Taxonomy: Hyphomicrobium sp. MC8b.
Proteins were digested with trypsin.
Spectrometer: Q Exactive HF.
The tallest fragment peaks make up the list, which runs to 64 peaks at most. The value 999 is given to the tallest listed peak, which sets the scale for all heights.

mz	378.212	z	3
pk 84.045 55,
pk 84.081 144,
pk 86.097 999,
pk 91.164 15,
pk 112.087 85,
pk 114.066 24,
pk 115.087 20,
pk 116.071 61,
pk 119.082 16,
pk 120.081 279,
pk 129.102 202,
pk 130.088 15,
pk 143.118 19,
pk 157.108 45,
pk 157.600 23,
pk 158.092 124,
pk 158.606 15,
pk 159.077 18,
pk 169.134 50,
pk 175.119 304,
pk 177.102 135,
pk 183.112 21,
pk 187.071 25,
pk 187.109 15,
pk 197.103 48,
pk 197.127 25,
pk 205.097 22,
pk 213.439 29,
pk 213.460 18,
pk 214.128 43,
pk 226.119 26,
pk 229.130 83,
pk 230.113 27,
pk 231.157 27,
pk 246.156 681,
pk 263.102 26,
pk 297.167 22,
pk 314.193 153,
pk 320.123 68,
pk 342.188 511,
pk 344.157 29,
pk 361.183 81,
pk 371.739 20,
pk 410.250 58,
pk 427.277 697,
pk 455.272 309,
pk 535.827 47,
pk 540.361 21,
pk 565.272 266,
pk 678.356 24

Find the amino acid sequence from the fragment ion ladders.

The precursor ion at m/z 378.212 carries charge 3+, so its neutral mass is 1131.614 Da.

Here is the y series, read from the C-terminus and starting from water plus a proton (19.018):
y1 175.119: +156.101 = R
y2 246.156: +71.037 = A
y3 361.183: +115.027 = D
y5 565.272: +204.089 = a gap that could be F + G
y6 678.356: +113.084 = L/I
Taking the last y ion from MH+ leaves 454.27 = an open gap

b ions read from the N-terminal end; the starting point is a proton (1.007):
b2 214.128: +213.121 = a gap that could be G + R, or N + V
b3 342.188: +128.060 = Q
b4 455.272: +113.084 = L/I

Putting the steps together: [213.121]QLL[204.089]DAR. This is not a full sequence. Read L as L or I.

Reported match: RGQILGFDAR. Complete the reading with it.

The gap of 213.121 is RG, calculated 213.123.
The gap of 204.089 is GF, calculated 204.090.
Total: 1131.615 Da calculated, 1131.614 Da from the precursor.

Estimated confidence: 99%
Marked peaks: 175.119 -> y1; 246.156 -> y2; 361.183 -> y3; 565.272 -> y5; 678.356 -> y6; 214.128 -> b2; 342.188 -> b3; 455.272 -> b4; 157.108 -> y1-H2O; 158.092 -> y1-NH3; 229.130 -> y2-NH3; 344.157 -> y3-NH3; 197.103 -> b2-NH3; 314.193 -> a3; 427.277 -> a4; 159.077 -> DA-CO internal; 177.102 -> GF-CO internal; 187.071 -> DA internal; 205.097 -> GF internal; 263.102 -> FD internal; 320.123 -> GFD internal; 84.045 -> imm Q-NH3; 86.097 -> imm L/I; 112.087 -> imm R-NH3; 120.081 -> imm F